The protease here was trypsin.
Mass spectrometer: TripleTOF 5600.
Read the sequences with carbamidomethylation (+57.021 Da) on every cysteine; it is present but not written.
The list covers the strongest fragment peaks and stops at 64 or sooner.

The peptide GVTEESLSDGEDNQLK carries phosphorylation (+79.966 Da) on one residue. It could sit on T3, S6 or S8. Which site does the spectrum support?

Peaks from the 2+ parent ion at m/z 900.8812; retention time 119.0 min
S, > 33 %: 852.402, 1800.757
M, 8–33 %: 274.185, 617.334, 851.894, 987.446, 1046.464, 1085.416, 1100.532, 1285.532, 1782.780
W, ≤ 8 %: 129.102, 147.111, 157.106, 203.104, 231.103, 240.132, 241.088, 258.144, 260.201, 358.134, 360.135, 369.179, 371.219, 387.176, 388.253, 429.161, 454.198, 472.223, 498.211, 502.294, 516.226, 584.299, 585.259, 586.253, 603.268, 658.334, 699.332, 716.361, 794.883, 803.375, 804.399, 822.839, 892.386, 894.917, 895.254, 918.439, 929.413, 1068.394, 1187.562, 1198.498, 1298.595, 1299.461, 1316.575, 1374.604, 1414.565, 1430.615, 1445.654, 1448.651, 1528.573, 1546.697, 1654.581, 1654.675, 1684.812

The modification is assigned to S8: GVTEESLS[Phospho]DGEDNQLK. It is S8, and not S6, that fits b6+ at 603.268, y9+ at 1085.416 and y10+ at 1198.498. Evidence: b5+ at 516.226, y9+ at 1085.416 and y11+ at 1285.532. Fits S8. Does not fit T3.

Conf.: firm
Marked peaks:
m/z 129.102: a2+
m/z 147.111: y1+
m/z 240.132: b3-H2O+
m/z 258.144: b3+
m/z 260.201: y2+
m/z 358.134: DNQ internal
m/z 369.179: b4-H2O+
m/z 388.253: y3+
m/z 498.211: b5-H2O+
m/z 502.294: y4+
m/z 516.226: b5+
m/z 585.259: b6-H2O+
m/z 603.268: b6+
m/z 617.334: y5+
m/z 803.375: y7+
m/z 822.839: y14++
m/z 851.894: p-H3PO4++
m/z 987.446: y9-H3PO4+
m/z 1068.394: y9-NH3+
m/z 1085.416: y9+
m/z 1100.532: y10-H3PO4+
m/z 1187.562: y11-H3PO4+
m/z 1198.498: y10+
m/z 1285.532: y11+
m/z 1299.461: b12+
m/z 1316.575: y12-H3PO4+
m/z 1414.565: y12+
m/z 1445.654: y13-H3PO4+
m/z 1546.697: y14-H3PO4+
m/z 1654.675: b15+
m/z 1800.757: p+